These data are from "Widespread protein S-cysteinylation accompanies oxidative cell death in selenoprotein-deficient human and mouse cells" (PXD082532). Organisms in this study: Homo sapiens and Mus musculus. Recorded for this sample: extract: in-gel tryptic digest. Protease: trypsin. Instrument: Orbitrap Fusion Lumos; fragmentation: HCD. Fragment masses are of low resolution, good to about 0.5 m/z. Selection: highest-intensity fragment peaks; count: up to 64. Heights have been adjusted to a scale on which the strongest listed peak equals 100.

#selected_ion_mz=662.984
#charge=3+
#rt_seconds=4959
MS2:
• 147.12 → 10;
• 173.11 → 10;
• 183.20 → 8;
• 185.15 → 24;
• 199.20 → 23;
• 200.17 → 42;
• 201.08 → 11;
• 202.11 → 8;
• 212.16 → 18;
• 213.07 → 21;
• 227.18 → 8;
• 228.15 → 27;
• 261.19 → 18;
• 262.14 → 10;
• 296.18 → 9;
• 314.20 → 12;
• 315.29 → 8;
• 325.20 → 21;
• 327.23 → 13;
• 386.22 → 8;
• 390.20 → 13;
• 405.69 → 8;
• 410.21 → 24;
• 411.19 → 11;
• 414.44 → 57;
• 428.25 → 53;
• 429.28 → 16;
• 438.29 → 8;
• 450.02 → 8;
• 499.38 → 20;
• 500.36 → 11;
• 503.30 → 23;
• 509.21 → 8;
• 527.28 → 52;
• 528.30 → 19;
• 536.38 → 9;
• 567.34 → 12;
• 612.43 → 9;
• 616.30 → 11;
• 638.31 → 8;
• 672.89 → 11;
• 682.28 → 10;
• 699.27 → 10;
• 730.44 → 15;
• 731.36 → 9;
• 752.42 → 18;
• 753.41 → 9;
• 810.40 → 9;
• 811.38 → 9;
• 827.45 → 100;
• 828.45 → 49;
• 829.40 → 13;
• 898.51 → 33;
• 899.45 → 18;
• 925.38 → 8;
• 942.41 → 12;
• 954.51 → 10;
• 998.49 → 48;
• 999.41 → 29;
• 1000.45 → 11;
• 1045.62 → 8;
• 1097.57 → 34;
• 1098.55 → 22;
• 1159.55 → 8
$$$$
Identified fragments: 147.12 y1+ +K; 261.19 y2+ +N; 390.20 y3+ +E; 503.30 y4+ +L; 616.30 y5+ +I; 730.44 y6+ +N; 827.45 y7+ +P; 414.44 y7++; 898.51 y8+ +A; 450.02 y8++; 1045.62 y9+ +F; 1159.55 y11+ +GG; 213.07 b2+ +(+26.02)-DA; 314.20 b3+ +T; 428.25 b4+ +N; 527.28 b5+ +V; 699.27 b7+ +GD; 942.41 b10+ +EGG; 296.18 b3-H2O+; 410.21 b4-H2O+; 509.21 b5-H2O+; 682.28 b7-NH3+; 925.38 b10-NH3+; 536.38 b11-H2O++; 185.15 a2+; 810.40 b8-H2O+ or y7-NH3+; 429.28 b4+ 13C; 528.30 b5+ 13C; 731.36 y6+ 13C; 899.45 y8+ 13C
Ranking:
1. (+26.02)-DATNVGDEGGFAPNILENK [strong, 85%]
PTMs: an acetaldehyde adduct on the N-terminus | Calculated monoisotopic mass: 1985.9330 Da | Matched intensity: 53% | Bond coverage: 15 of 18 | Observed mass: 1985.930 Da